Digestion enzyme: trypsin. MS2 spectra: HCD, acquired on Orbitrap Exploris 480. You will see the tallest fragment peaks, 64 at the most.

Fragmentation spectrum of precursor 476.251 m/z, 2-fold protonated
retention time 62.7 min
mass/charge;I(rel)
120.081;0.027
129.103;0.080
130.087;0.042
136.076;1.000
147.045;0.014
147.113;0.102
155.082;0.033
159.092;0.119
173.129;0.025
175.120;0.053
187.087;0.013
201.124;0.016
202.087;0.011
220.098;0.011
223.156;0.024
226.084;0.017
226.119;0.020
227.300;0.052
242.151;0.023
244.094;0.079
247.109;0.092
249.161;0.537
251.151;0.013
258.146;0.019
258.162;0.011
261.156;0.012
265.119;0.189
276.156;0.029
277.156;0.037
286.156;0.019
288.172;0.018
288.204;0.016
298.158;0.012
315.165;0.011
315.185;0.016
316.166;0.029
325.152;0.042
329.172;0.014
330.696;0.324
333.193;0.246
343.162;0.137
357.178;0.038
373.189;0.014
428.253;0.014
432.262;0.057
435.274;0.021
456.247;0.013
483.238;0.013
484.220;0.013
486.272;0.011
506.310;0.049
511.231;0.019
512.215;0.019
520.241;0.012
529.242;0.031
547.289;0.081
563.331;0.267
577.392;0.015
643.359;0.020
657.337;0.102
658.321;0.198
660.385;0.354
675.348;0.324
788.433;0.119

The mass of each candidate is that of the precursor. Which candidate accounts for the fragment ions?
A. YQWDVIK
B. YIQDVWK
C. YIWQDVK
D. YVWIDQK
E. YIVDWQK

B
Counting the matched b and y ions gives 4 for A, 8 for B, 4 for C, 2 for D and 4 for E.

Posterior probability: 99%
Peak annotations: 129.103 [y(1)-H2O], 130.087 [y(1)-NH3], 136.076 [Y immonium], 147.113 [y(1)], 159.092 [W immonium], 242.151 [int. IQ], 244.094 [int. QD], 249.161 [a(2)], 258.162 [int. VW-CO], 277.156 [b(2)], 286.156 [int. VW], 315.185 [y(2)-H2O], 316.166 [y(2)-NH3], 329.172 [y(5)-H2O^2], 333.193 [y(2)], 343.162 [int. QDV], 357.178 [int. IQD], 432.262 [y(3)], 456.247 [int. IQDV], 520.241 [b(4)], 529.242 [int. QDVW], 547.289 [y(4)], 657.337 [y(5)-H2O], 658.321 [y(5)-NH3], 675.348 [y(5)], 788.433 [y(6)]